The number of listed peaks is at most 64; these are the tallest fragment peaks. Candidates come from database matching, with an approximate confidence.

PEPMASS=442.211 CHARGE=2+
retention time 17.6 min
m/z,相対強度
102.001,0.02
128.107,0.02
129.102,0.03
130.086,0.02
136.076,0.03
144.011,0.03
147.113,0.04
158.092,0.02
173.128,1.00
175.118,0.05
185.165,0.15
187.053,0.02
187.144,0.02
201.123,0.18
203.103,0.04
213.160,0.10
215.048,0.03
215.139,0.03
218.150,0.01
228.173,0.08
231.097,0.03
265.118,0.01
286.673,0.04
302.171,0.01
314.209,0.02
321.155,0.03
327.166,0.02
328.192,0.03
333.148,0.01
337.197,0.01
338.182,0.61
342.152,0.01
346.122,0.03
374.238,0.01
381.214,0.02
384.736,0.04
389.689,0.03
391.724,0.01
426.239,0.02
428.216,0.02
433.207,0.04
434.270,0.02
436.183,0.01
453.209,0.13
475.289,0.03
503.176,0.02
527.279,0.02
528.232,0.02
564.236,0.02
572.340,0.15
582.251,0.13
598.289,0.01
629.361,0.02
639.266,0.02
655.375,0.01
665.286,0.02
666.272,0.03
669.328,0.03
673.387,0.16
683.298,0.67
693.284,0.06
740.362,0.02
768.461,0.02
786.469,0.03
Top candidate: SLTEDYR
Reliability: 0.99
Also possible: nothing close
Formula: C37H58N10O15; Share of listed intensity explained: 69%; Bond coverage: 5 of 6; Source protein: Fibronectin type-II domain-containing protein (A0A3Q2HEG1); Protein's organism: Equus caballus; Measured neutral mass: 882.407 Da; Peptide ends: one end was not made by the enzyme; Order not fixed by the main ion series: S1-L2
Annotation:
- y1 +R, 175.12
- y2 +Y, 338.18
- y3 +D, 453.21
- y4 +E, 582.25
- y5 +T, 683.30
- y5(2+), 342.15
- b2 +SL, 201.12
- b3 +T, 302.17
- y1-NH3, 158.09
- y2-NH3, 321.16
- y3-NH3, 436.18
- y4-H2O, 564.24
- y5-H2O, 665.29
- y5-NH3, 666.27
- y5-H2O(2+), 333.15
- y6-H2O(2+), 389.69
- b5-H2O, 528.23
- a2, 173.13
- precursor-H2O(2+), 433.21
- int(LT-CO), 187.14
- int(TE-CO), 203.10
- int(LT), 215.14
- int(TE), 231.10
- int(TED), 346.12
- immonium Y, 136.08

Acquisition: The sample is from Equus caballus. Conditions of this sample: material: seminal plasma. The proteins underwent trypsin digestion. These are HCD spectra acquired on Q Exactive HF.